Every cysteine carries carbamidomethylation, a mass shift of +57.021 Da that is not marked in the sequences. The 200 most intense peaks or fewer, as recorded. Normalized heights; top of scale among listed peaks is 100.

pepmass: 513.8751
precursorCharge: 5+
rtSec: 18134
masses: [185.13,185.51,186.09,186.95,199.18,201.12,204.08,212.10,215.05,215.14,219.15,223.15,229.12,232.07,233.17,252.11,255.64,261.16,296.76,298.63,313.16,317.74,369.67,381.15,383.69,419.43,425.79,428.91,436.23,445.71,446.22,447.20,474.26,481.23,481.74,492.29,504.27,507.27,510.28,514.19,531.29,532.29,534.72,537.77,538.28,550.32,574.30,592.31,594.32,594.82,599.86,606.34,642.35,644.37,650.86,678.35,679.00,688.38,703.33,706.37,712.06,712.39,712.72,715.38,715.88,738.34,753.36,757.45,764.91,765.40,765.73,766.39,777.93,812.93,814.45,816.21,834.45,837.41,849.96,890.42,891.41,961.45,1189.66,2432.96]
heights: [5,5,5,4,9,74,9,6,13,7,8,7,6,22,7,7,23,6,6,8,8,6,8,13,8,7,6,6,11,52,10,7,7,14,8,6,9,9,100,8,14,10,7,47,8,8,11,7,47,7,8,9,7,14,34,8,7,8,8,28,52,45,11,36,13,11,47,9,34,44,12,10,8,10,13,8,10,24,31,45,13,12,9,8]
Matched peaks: 510.28 y4, 255.64 y4^2, 313.16 y5^2 +D, 753.36 y7 +GA, 890.42 y8 +H, 445.71 y8^2, 961.45 y9 +A, 481.23 y9^2, 537.77 y10^2 +L, 594.32 y11^2 +L, 650.86 y12^2 +L, 715.38 y13^2 +E, 764.91 y14^2 +V, 814.45 y15^2 +V, 849.96 y16^2 +A, 688.38 y20^3, 712.06 y21^3 +A, 765.40 y22^3 +C, 201.12 b2 +SL, 642.35 y12-NH3^2, 706.37 y13-H2O^2, 185.13 int LA, 186.09 int AGG, 204.08 int AC-CO, 229.12 int VE, 232.07 int AC, 252.11 int GGH, 381.15 int HGAD, 446.22 y8^2 M+1, 481.74 y9^2 M+1, 538.28 y10^2 M+1, 594.82 y11^2 M+1, 712.39 y21^3 M+1, 712.72 y21^3 M+2, 715.88 y13^2 M+1, 765.73 y22^3 M+1
Putative peptide: SLACAGGHLAVVELLLAHGADPTHR
Posterior probability: 0.99
Formula: C111H181N35O33S
Monoisotopic mass: 2564.3282 Da
Precursor error: +4.3 ppm
Backbone bonds with an ion: 16 of 24
Neutral mass: 2564.339 Da
Order not fixed by the main ion series: S1-L2, G6-L9, G19-A20, P22-R25

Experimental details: This one is from Homo sapiens. Experimental condition: material: cell lysate tryptic digest; method: 1D RP UHPLC-MS/MS, 600 min gradient. Tandem mass spectra were obtained by HCD.